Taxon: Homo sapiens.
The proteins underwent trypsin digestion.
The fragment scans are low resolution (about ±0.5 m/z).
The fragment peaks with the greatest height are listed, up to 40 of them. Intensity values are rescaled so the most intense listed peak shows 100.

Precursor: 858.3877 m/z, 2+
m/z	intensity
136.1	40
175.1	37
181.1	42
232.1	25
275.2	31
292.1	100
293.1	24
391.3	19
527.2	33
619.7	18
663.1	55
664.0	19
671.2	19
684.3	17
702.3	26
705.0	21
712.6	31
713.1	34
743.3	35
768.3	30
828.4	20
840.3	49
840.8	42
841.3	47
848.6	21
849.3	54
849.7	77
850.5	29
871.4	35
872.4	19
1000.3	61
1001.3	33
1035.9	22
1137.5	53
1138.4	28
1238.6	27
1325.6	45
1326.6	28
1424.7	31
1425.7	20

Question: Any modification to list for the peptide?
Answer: None to report.

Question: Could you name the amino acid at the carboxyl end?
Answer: R = arginine.

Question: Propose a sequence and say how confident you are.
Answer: YQVSTHEQSESAHGR (prob. 99%)

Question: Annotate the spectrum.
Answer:
y1: 175.1
y2: 232.1
y5: 527.2
y7: 743.3
y8: 871.4
y9: 1000.3
y10: 1137.5
y11: 1238.6
y11 2+: 619.7
y12: 1325.6
y13: 1424.7
y13 2+: 713.1
b2: 292.1
b3: 391.3
b2-NH3: 275.2
b7-NH3: 828.4
parent-H2O 2+: 849.7
y8 iso1: 872.4
y9 iso1: 1001.3
y10 iso1: 1138.4
y12 iso1: 1326.6
y13 iso1: 1425.7

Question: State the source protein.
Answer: Filaggrin (FLG, P20930), residues 1119 to 1133.

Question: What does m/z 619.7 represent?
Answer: Ion y11 2+ is the peak at m/z 619.7: the last 11 residues (THEQSESAHGR), charge 2+.

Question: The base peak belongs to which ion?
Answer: The peak at m/z 292.1 comes from b2, that is, the first 2 residues (YQ), charge 1+.

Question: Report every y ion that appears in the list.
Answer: y1, y2, y5, y7, y8, y9, y10, y11, y12 and y13.